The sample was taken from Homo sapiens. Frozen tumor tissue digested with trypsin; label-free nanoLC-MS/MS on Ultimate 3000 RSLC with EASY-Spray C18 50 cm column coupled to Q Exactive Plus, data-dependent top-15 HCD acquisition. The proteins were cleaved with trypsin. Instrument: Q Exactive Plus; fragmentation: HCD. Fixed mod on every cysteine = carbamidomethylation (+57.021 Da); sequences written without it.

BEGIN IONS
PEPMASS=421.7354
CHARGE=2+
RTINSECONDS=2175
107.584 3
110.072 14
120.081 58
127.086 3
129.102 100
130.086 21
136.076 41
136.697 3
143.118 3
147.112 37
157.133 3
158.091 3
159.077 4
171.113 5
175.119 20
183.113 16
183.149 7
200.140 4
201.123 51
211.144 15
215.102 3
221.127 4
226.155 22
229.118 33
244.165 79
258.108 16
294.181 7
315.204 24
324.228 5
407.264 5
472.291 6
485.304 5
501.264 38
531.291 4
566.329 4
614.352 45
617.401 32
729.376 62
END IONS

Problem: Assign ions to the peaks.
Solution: 147.11 -> y1 | 244.17 -> y2 | 485.30 -> y4 | 614.35 -> y5 | 729.38 -> y6 | 229.12 -> b2 | 129.10 -> y1-H2O | 130.09 -> y1-NH3 | 226.16 -> y2-H2O | 201.12 -> a2 | 183.15 -> internal LP-CO | 211.14 -> internal LP | 258.11 -> internal EQ

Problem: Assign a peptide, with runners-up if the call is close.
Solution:
- LDEQLPK - 99%

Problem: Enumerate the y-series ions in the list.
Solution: y1, y2, y4, y5 and y6.